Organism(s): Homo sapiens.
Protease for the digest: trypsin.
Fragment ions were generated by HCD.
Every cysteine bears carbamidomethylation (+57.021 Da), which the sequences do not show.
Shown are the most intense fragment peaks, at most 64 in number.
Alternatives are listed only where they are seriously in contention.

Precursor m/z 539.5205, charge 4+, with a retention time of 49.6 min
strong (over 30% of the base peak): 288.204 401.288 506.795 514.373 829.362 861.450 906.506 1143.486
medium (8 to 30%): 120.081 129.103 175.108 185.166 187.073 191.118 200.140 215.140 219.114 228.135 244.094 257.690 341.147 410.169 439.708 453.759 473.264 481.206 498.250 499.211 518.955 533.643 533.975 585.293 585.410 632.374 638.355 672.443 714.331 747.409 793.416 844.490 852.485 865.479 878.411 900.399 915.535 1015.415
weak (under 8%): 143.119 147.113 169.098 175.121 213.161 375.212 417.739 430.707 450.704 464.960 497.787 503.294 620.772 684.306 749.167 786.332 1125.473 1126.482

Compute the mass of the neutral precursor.
The expression (m/z − 1.00728) × 4 evaluates to 2154.053 Da.

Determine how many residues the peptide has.
21 amino acid residues.

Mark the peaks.
y1 +R (175.12) | y2 +L (288.20) | y3 +L (401.29) | y4 +I (514.37) | y4++ (257.69) | y5 +A (585.41) | y6 +S (672.44) | y8 +GD (844.49) | y9 +A (915.54) | y10++ +P (506.80) | b6 (585.29) | b7 +E (714.33) | b8 +D (829.36) | b9 +A (900.40) | b11 +DQ (1143.49) | y10-H2O++ (497.79) | b11-H2O (1125.47) | PA internal (169.10) | DA internal (187.07) | DQ internal (244.09) | DQP internal (341.15) | b11-H2O M+1 (1126.48)

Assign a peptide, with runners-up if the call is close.
- LPTDASEDADQPAGDSAILLR (confidence 98%)

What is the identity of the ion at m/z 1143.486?
The peak at m/z 1143.486 comes from b11, that is, the first 11 residues (LPTDASEDADQ), charge 1+.